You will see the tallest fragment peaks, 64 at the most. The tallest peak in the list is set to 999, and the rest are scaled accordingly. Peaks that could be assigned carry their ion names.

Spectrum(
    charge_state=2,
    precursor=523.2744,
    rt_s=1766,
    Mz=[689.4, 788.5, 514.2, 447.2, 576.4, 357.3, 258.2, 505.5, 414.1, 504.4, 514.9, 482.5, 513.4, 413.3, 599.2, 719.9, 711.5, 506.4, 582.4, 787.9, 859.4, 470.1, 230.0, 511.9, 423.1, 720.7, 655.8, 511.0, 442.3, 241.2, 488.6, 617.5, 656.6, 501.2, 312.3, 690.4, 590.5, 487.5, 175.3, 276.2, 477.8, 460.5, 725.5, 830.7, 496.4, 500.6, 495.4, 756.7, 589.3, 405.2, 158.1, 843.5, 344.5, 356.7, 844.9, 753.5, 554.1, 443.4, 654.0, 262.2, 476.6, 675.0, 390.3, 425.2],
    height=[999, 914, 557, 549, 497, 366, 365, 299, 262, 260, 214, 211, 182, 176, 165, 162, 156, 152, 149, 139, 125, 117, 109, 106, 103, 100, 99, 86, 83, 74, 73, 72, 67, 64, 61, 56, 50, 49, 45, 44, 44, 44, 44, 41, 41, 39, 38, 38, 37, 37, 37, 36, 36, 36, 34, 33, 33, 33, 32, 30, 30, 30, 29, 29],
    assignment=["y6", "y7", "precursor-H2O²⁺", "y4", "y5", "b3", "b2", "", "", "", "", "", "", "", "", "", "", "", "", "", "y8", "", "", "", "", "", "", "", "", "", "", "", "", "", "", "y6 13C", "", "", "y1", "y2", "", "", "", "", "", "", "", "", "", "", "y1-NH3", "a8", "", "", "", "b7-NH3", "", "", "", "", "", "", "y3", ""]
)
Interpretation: WAVIEGNTR (confidence 0.99)
Modified residues: none
Molecular formula: C46H72N14O14
Calculated mass: 1044.5352 Da
Explained intensity: 50%
Residues the ladder does not order: none

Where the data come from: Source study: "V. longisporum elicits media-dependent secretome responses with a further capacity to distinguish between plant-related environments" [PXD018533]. The sample originates from Verticillium longisporum. The sample: strain: Vl43; material: culture supernatant (exoproteome); medium: simulated xylem medium; time: 4 days in test medium after 4 days pre-culture. The digesting enzyme was trypsin. Instrument and fragmentation method: LTQ Orbitrap Velos, CID. Expect fragment mass errors of up to 0.5 m/z.